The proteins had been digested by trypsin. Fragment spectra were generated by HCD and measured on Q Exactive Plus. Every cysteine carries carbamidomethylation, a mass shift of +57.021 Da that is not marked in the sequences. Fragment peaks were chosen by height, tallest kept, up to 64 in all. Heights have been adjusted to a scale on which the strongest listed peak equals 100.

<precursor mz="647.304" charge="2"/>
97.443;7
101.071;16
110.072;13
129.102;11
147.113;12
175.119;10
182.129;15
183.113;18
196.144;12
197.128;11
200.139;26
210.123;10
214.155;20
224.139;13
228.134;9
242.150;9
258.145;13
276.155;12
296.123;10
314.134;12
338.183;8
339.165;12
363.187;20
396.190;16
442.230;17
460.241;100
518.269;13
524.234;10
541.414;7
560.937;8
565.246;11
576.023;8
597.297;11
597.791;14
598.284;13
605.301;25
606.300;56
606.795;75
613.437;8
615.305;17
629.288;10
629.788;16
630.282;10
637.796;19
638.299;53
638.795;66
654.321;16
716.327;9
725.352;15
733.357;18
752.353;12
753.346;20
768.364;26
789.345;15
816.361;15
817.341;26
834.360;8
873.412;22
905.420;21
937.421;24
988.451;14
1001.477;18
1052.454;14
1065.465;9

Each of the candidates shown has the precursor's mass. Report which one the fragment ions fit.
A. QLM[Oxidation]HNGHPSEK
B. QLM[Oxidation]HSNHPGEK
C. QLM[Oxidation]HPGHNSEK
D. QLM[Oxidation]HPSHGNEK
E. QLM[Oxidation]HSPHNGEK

A

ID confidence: 99%
Labelled peaks: {"y1 +K": 147.11, "y2 +E": 276.16, "y3 +S": 363.19, "y4 +P": 460.24, "y5 +H": 597.30, "y6 +G": 654.32, "y7 +N": 768.36, "y8 +H": 905.42, "y9 +M[Oxidation]": 1052.45, "b2 +QL": 242.15, "b7": 834.36, "y1-H2O": 129.10, "y2-H2O": 258.15, "y4-H2O": 442.23, "b2-H2O": 224.14, "b7-H2O": 816.36, "b7-NH3": 817.34, "b10-H2O++": 565.25, "a1": 101.07, "a2": 214.16, "prec-CH4SO++": 615.31, "prec-H2O++": 638.30, "prec-NH3++": 638.80, "PSE-H2O internal": 296.12, "PSE internal": 314.13, "imm(H)": 110.07}